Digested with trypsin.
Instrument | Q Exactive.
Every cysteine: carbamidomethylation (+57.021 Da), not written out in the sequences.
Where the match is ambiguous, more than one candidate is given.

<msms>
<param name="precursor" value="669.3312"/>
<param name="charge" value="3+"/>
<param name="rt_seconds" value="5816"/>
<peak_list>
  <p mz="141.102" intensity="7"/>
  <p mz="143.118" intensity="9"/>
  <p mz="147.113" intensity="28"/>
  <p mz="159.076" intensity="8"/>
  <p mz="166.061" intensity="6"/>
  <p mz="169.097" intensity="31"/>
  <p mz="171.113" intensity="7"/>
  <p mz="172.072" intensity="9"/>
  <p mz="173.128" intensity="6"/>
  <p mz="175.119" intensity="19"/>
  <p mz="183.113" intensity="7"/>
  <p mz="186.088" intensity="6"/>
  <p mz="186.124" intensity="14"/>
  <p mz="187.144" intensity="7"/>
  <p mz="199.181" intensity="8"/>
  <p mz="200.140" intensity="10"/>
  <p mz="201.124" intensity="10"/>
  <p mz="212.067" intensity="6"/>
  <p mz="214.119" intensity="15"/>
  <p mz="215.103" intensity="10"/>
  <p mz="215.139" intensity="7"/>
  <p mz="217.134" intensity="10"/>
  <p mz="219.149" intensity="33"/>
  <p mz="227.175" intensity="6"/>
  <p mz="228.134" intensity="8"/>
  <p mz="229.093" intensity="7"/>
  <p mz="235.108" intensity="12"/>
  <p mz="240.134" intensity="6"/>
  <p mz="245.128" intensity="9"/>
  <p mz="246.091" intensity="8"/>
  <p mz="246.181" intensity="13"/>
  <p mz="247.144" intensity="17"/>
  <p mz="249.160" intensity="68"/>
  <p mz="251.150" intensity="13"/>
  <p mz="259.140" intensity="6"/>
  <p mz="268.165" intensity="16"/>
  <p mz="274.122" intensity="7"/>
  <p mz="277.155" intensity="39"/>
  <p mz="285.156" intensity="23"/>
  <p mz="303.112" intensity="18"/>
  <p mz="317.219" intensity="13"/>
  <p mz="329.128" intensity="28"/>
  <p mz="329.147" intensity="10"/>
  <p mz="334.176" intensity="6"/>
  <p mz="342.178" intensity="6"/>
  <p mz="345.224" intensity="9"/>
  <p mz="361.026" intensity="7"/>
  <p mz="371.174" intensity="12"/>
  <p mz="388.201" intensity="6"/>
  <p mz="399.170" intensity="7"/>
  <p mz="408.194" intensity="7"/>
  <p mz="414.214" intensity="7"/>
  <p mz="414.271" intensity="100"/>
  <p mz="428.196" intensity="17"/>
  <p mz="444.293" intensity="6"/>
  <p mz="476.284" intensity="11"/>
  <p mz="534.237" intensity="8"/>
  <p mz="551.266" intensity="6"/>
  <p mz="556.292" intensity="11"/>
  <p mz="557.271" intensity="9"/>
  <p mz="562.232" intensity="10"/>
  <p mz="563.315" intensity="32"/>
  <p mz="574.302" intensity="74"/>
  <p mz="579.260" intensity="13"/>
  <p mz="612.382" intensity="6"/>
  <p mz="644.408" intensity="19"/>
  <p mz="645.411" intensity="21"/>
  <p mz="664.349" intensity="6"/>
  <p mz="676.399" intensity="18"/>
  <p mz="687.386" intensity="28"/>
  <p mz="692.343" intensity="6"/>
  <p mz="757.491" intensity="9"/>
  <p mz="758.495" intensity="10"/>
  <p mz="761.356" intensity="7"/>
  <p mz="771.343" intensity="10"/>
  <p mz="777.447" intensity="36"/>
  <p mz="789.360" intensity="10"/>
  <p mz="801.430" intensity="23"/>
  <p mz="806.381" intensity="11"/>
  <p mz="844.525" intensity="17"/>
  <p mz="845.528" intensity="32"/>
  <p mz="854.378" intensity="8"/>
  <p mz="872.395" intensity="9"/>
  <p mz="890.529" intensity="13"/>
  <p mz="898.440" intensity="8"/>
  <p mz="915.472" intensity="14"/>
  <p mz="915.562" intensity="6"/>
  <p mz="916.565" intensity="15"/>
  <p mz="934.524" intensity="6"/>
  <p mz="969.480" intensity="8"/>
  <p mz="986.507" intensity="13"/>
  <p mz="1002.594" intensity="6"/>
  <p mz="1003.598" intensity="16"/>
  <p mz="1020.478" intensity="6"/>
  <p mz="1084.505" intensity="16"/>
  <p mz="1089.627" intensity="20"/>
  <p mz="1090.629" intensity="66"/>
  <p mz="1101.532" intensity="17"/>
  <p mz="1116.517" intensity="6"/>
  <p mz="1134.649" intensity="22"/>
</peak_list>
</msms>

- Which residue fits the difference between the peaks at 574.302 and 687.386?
  For a gap of 113.084, the match is leucine or isoleucine (L/I), with residue mass 113.084.

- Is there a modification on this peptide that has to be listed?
  No, none.

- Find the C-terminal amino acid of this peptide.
  Residue: lysine (K).

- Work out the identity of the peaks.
  147.113 = y1+, 246.181 = y2+, 317.219 = y3+, 414.271 = y4+, 574.302 = y5+, 687.386 = y6+, 801.430 = y7+, 915.472 = y8+, 986.507 = y9+, 1101.532 = y10+, 551.266 = y10++, 277.155 = b2+, 408.194 = b3+, 579.260 = b5+, 692.343 = b6+, 806.381 = b7+, 1020.478 = b9+, 557.271 = y5-NH3+, 898.440 = y8-NH3+, 969.480 = y9-NH3+, 1084.505 = y10-NH3+, 562.232 = b5-NH3+, 789.360 = b7-NH3+, 249.160 = a2+, 664.349 = a6+, 268.165 = int PAV, 285.156 = int NGI, 303.112 = int MNG, 329.128 = int CPA, 329.147 = int NVD, 342.178 = int NNI, 371.174 = int ICP, 428.196 = int CPAV

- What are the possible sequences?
  IYMNGINVDANNICPAVK
Reliability: 99%
Likely also present: IHYENNTPFLTISSITR (3+, m/z 669.35): 175.119 = y1+, 251.150 = b2+, 414.214 = b3+, 476.284 = y4+, 563.315 = y5+, 676.399 = y6+, 771.343 = b6+, 777.447 = y7+, 872.395 = b7+, 890.529 = y8+, 1116.517 = b9+, 1134.649 = y10+